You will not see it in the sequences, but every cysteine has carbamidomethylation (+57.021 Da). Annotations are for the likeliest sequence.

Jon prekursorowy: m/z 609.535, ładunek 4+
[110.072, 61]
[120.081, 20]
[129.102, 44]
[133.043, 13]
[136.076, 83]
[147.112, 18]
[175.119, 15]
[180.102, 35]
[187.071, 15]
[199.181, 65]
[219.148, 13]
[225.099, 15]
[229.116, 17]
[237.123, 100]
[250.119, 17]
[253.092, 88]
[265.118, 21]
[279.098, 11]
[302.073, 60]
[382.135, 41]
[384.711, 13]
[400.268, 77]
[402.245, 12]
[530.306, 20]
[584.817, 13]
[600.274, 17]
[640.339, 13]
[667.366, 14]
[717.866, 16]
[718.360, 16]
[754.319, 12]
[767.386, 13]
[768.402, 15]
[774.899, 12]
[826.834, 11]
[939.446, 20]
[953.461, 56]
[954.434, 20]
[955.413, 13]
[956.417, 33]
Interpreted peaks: 175.119: y1 +R; 402.245: y3 +QV; 530.306: y4 +Q; 667.366: y5 +H; 768.402: y6 +T; 384.711: y6 2+; 584.817: y10 2+; 717.866: y12 2+ +HE; 767.386: y13 2+ +V; 253.092: b2 +DH; 382.135: b3 +E; 225.099: a2; 110.072: Imm-H; 120.081: Imm-F; 133.043: Imm-C(cam)
Plausible peptides: {"DHEFVNCVHEGTIETHQQVR": "99%"}
Modifications: only the fixed ones; Monoisotopic mass: 2434.1084 Da; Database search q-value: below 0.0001

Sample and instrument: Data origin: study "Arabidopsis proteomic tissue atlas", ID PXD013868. Source organism: Arabidopsis thaliana. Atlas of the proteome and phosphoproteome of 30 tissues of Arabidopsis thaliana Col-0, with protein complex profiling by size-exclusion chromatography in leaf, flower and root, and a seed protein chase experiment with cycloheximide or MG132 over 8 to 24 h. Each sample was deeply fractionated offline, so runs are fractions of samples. Sample conditions: strain: Columbia-0; genotype: wild type. Peptides were produced with trypsin as the protease. Fragmentation by HCD; spectra measured on Q Exactive HF.